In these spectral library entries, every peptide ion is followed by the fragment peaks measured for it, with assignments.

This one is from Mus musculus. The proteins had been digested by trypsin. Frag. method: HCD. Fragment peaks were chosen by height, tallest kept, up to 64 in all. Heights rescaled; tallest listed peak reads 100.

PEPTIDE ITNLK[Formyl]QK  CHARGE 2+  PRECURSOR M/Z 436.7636
101.071	9	imm(Q)
102.055	9	?
110.072	35	?
112.076	18	?
112.087	8	?
115.087	6	?
116.071	5	?
120.081	21	?
129.103	100	y1-H2O
130.066	8	?
130.087	29	y1-NH3
136.076	41	?
142.123	17	?
143.118	11	?
146.061	4	?
147.113	38	y1
156.077	5	?
158.093	10	?
159.092	5	?
169.134	5	?
170.061	10	?
171.113	5	?
171.150	5	?
173.129	9	?
175.120	40	?
187.145	41	a2
197.129	10	b2-H2O
200.140	5	?
210.951	8	?
212.948	7	?
215.140	18	b2
216.099	10	?
226.120	5	?
228.135	5	?
235.120	7	?
240.135	6	?
250.120	12	?
257.161	9	y2-H2O
258.146	14	y2-NH3
262.152	5	?
270.182	5	?
272.173	5	?
275.172	15	y2
285.157	9	?
319.174	7	?
322.156	5	?
329.183	11	b3
377.713	15	?
384.226	7	int. NLK[Formyl]
406.206	17	?
413.229	5	?
418.261	7	?
431.263	25	y3
485.274	5	int. TNLK[Formyl]
497.321	6	?
505.275	12	?
544.348	19	y4
594.375	10	?
641.364	9	y5-NH3
658.391	51	y5
684.305	6	?
742.414	7	y6-NH3
754.420	9	?
759.439	72	y6
Confidence: 90%

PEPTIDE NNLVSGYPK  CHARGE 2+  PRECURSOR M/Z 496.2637
101.071	11	?
105.066	5	?
110.071	19	?
120.081	100	?
129.103	15	y1-H2O
130.087	6	y1-NH3
132.077	4	?
136.076	3	imm(Y)
147.113	11	y1
184.072	6	?
186.124	6	?
187.108	3	?
201.098	2	a2
202.083	5	?
204.135	30	?
212.067	7	b2-NH3
216.098	3	?
223.155	3	?
226.083	3	?
226.156	4	y2-H2O
229.094	15	b2
243.109	12	?
244.166	24	y2
249.099	2	?
251.151	5	?
308.124	2	?
313.115	2	?
317.219	15	?
325.151	3	b3-NH3
330.142	13	?
335.147	5	?
342.162	3	?
342.178	4	b3
353.158	17	?
356.194	4	?
366.178	6	?
381.178	3	?
390.669	4	?
399.183	15	?
407.697	4	?
427.267	4	?
428.251	7	?
438.247	2	?
443.226	3	?
445.278	3	?
455.205	2	?
466.243	6	?
477.210	3	?
480.221	6	?
542.295	4	?
551.283	14	y5
559.321	14	?
563.258	3	?
581.269	13	?
629.327	6	?
646.353	26	?
650.291	6	?
650.353	11	y6
667.318	4	?
678.285	6	?
695.313	20	?
763.436	6	y7
793.423	2	?
842.380	5	?
Confidence: 99%